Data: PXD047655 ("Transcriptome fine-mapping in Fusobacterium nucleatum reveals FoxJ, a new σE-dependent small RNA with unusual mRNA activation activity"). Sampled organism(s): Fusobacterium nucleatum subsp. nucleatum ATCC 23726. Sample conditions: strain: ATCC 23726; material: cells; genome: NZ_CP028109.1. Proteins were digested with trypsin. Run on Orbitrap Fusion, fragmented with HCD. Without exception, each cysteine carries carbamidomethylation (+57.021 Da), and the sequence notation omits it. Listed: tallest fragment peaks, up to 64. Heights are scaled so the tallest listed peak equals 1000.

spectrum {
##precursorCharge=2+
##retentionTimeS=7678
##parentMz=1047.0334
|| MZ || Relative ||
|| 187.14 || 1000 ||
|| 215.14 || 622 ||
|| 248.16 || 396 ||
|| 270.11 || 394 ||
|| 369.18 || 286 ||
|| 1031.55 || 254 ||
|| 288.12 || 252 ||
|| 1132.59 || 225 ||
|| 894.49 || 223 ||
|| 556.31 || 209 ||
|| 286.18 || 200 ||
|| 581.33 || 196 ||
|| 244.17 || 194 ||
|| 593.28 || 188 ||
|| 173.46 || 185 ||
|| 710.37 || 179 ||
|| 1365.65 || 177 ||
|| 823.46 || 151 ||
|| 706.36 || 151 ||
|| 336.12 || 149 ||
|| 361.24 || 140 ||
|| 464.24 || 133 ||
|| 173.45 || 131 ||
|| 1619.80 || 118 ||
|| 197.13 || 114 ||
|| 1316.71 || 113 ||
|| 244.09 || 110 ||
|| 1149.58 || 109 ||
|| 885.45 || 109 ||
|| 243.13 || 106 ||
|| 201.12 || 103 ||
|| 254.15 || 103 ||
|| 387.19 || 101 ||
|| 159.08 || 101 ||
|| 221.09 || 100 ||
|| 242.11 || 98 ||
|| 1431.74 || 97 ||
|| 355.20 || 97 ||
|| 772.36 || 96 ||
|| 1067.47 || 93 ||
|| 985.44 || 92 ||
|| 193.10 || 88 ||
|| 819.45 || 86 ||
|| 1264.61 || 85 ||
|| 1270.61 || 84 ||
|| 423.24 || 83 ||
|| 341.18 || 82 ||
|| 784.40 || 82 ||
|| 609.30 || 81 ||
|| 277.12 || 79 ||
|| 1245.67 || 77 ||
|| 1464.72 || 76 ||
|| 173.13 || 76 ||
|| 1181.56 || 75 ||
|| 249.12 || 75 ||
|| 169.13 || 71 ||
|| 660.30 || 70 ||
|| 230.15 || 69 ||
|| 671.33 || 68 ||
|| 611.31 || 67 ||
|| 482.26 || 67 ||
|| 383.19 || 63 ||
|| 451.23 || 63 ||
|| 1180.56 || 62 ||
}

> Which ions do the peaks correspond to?
m/z 187.14: a_2
m/z 215.14: b_2
m/z 248.16: y_2
m/z 1031.55: y_9
m/z 1132.59: y_10
m/z 894.49: y_8
m/z 286.18: b_3
m/z 581.33: y_5
m/z 710.37: y_6
m/z 823.46: y_7
m/z 361.24: y_3
m/z 1619.80: y_15
m/z 197.13: b_2-H2O
m/z 1316.71: y_12
m/z 243.13: internal-IE
m/z 159.08: internal-AS
m/z 221.09: internal-GY
m/z 1431.74: y_13
m/z 355.20: b_4-H2O
m/z 193.10: internal-GY-CO
m/z 1270.61: b_13
m/z 423.24: internal-ALTH
m/z 1245.67: y_11
m/z 1181.56: b_12-H2O
m/z 230.15: y_2-H2O
m/z 451.23: internal-HAIE

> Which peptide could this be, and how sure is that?
TIASTGMDALTHAIEGYITK (near certain)
Probably mixed in: DATVLEVTDGCLLIETSEK, charge 2, m/z 1047.02; its peaks: b_3 288.12, b_4 387.19, y_4 464.24, y_5 593.28, y_6 706.36, y_7 819.45, y_10 1149.58, y_11 1264.61, y_12 1365.65, y_13 1464.72